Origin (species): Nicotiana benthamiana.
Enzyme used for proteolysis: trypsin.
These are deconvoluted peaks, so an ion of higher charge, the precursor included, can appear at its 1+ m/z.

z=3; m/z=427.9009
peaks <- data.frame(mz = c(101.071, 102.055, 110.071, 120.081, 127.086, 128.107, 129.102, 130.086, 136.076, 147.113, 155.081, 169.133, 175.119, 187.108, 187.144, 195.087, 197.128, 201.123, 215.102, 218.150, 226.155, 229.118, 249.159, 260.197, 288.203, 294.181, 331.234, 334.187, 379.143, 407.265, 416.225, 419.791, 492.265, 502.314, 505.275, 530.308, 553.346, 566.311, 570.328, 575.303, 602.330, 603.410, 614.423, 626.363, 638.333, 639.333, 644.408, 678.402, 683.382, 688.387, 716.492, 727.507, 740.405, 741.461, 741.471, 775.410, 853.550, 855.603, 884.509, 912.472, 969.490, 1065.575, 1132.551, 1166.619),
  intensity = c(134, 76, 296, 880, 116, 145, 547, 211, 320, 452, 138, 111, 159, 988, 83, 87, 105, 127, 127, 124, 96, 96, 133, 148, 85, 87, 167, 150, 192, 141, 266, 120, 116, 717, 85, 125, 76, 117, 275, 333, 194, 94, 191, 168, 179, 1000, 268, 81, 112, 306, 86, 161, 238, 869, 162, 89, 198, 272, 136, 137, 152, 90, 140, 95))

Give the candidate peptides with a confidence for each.
M[+15.9949]IHPVIDELAK
Conf.: near certain

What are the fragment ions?
y1-H2O at 129.102, y1 at 147.113, y5 at 575.303, y6 at 688.387, imm. H at 110.071, y1-NH3 at 130.086, y3 at 331.234, b3-CH4SO at 334.187, y8 at 884.509, y2-NH3 at 201.123, b5-CH4SO at 530.308, y2 at 218.150, b2-CH4SO at 197.128, imm. E at 102.055

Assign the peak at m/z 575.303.
The peak at m/z 575.303 comes from y5, that is, the last 5 residues (DELAK), charge 1+.

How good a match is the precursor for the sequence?
The calculated m/z comes out at 427.9006, for an error of +0.8 ppm.

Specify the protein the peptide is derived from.
Thioredoxin (LOC104237099, A0A1U7XIN0, Nicotiana sylvestris), residues 112 to 122 (shared; other genes: 1).

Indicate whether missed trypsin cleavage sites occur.
Zero missed sites.